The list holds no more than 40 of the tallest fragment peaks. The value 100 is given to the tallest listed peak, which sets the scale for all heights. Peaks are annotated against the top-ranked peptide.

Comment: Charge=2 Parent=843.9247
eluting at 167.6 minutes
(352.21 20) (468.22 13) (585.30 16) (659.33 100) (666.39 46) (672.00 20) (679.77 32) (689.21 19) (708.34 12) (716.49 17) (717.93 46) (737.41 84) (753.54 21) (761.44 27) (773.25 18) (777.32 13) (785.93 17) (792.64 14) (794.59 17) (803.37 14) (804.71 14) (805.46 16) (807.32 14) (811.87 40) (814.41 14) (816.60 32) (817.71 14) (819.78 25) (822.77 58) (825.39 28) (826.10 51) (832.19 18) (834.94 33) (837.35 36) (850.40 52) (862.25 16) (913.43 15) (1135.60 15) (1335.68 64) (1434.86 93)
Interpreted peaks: b12+ 1434.86, b5+ 737.41, b11+ 1335.68, b6+ 850.40, b4+ 666.39, y8+ 837.35, parent-H2O++ 834.94, y3+ 352.21, b9+ 1135.60
Peptide: (+229.16)-SAYDALPSTTVVSM(+15.99)
Certainty: 90%
Mods: a TMT 6/10/11-plex tag on the N-terminus and oxidation on M14
Explained intensity: 36%
Peptide ends: one end was not made by the enzyme

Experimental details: Taxonomy: Rattus norvegicus. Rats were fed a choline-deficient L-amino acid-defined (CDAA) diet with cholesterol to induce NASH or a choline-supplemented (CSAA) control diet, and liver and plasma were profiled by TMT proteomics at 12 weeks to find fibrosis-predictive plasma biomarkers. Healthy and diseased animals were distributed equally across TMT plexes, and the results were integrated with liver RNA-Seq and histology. The sample: strain: Han Wistar (RjHan:WI); time: 12 weeks on diet; diet: CDAA and CSAA animals mixed in one TMT plex. Cleavage enzyme: trypsin. Fragment spectra were generated by CID and measured on Orbitrap Fusion Lumos. MS2 resolution: low (0.5 m/z tolerance).